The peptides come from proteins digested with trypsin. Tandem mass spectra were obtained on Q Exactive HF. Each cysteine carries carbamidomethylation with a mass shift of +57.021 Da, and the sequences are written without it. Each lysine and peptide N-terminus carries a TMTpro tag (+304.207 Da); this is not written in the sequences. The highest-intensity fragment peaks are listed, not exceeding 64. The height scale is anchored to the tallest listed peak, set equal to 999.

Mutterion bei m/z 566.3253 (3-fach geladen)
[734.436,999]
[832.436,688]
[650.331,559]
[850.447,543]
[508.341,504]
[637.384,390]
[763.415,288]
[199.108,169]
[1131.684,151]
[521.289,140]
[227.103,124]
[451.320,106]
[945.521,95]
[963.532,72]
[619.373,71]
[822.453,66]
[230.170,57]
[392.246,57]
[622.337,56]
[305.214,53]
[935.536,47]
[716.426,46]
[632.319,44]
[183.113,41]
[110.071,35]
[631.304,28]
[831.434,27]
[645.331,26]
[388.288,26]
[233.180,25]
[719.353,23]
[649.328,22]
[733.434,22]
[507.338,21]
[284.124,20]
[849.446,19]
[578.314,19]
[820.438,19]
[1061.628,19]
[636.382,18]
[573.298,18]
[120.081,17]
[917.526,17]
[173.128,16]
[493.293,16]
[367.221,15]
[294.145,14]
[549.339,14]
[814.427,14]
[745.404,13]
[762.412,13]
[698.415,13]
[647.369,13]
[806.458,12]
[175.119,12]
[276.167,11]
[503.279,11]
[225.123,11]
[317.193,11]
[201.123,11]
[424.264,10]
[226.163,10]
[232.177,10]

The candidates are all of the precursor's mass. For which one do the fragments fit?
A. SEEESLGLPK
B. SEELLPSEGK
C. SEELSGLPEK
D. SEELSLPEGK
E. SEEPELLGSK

Option D: SEELSLPEGK. Count of matched b and y ions: 5 for A, 8 for B, 8 for C, 12 for D and 5 for E.

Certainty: near certain, 99%
Peak labels: 734.44 -> y4, 832.44 -> b5-H2O, 650.33 -> b3, 850.45 -> b5, 508.34 -> y2, 637.38 -> y3, 763.42 -> b4, 199.11 -> internal PE-CO, 521.29 -> b2, 227.10 -> internal PE, 451.32 -> y1, 945.52 -> b6-H2O, 963.53 -> b6, 619.37 -> y3-H2O, 822.45 -> a5, 392.25 -> b1, 622.34 -> a3, 305.21 -> whole tag, 935.54 -> a6, 716.43 -> y4-H2O, 632.32 -> b3-H2O, 183.11 -> internal LS-H2O, 284.12 -> internal PEG, 917.53 -> y6-NH3, 173.13 -> internal LS-CO, 493.29 -> a2, 745.40 -> b4-H2O, 503.28 -> b2-H2O, 201.12 -> internal LS, 424.26 -> y5^2, 226.16 -> y1^2